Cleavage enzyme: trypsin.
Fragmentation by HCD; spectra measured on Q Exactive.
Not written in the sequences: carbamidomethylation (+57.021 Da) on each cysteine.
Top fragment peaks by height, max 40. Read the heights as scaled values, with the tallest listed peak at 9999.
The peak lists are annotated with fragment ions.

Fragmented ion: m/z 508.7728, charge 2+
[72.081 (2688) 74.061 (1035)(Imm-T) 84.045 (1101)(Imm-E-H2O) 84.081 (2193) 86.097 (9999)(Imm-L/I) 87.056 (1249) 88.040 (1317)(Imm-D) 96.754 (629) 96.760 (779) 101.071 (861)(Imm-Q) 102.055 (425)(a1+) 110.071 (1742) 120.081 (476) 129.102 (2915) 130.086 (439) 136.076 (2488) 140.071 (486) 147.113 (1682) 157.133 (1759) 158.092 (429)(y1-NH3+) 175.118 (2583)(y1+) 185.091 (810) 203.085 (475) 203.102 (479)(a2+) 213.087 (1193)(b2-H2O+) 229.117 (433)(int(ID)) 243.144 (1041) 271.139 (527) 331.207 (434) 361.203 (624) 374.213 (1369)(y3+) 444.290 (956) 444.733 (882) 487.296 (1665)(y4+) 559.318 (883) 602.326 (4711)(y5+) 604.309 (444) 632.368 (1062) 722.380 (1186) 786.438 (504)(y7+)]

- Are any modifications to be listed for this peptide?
  No reportable modification.

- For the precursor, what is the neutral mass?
  Multiplying (m/z − 1.00728) by 2 gives a neutral mass of 1015.531 Da.

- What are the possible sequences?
  ETAIDLAQR
How sure: secure, 99%

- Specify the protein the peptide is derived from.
  Retinol dehydrogenase 13 (TRIADDRAFT_19714, B3RKN6, Trichoplax adhaerens), residues 53 to 61.

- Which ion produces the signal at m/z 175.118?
  The peak at m/z 175.118 belongs to y1+, i.e. the last residue (R), charge 1+.

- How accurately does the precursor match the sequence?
  Calculated m/z 508.7722 implies an error of +1.2 ppm.

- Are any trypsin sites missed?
  Zero.